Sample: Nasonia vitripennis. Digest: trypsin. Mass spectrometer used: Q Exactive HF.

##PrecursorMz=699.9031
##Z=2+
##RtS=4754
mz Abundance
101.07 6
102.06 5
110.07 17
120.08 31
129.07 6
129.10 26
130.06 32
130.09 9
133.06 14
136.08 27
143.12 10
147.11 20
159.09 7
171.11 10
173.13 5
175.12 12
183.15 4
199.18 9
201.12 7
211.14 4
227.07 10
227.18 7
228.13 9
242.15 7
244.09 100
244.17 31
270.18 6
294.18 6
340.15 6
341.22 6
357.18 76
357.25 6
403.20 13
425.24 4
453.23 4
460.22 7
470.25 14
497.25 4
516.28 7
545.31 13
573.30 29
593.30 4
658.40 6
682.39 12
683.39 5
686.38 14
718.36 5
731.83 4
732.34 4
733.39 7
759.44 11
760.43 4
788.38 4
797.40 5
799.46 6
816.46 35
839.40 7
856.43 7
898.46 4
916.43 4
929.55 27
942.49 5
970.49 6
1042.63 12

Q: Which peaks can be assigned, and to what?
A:
101.07	imm(Q)
129.10	y1-H2O
130.09	y1-NH3
136.08	imm(Y)
143.12	LG-CO internal
147.11	y1
171.11	LG internal
183.15	IP-CO internal
199.18	LL-CO internal
211.14	IP internal
227.07	b2-NH3
227.18	LL internal
242.15	QL internal
244.09	b2
244.17	y2
340.15	b3-NH3
357.18	b3
357.25	y3
403.20	PAYA internal
453.23	b4-NH3
516.28	PAYAI internal
759.44	y7
816.46	y8
929.55	y9
1042.63	y10

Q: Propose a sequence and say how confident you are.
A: DQLLLGPAYAIPK
Probability correct: 99%
Could also be: none in contention

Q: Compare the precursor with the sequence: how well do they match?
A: Theoretical m/z = 699.9032, thus error = -0.1 ppm.